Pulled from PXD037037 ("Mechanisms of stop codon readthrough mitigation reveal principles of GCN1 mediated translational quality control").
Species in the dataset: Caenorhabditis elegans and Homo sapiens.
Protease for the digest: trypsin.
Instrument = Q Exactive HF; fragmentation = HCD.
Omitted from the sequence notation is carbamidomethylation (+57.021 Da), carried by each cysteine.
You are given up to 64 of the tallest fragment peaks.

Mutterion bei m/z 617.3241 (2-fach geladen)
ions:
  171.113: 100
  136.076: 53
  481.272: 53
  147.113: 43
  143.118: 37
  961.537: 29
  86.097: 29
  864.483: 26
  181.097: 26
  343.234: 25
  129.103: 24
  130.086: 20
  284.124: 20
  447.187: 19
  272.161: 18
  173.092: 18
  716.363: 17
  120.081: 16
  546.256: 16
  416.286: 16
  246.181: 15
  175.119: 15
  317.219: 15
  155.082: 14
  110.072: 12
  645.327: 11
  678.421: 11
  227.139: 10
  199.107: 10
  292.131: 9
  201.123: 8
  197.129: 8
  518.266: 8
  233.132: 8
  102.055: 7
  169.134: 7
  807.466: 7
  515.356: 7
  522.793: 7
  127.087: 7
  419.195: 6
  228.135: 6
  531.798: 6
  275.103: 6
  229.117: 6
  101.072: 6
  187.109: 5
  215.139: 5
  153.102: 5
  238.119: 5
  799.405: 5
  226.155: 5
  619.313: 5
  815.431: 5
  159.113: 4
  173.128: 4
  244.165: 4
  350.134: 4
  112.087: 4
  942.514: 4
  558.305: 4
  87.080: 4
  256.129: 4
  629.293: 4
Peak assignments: 86.097: imm(L/I), 101.072: imm(Q), 102.055: imm(E), 129.103: y1-H2O, 130.086: y1-NH3, 136.076: imm(Y), 147.113: y1, 246.181: y2, 275.103: b2-NH3, 292.131: b2, 343.234: y3, 942.514: y8
Ranking:
1. YQEIDEIPVK [90%]
Modifications: none
Bond coverage: 4 of 9
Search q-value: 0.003
Source protein: Sulfatase domain-containing protein (CELE_Y41E3.1, O62436)
Residues: 46-55
Species: Caenorhabditis elegans
Likely also present: VATPGEYVVAVK, charge 2, m/z 616.85; its peaks: 171.113: b2, 272.161: b3, 317.219: y3, 416.286: y4, 515.356: y5, 678.421: y6, 807.466: y7, 864.483: y8, 961.537: y9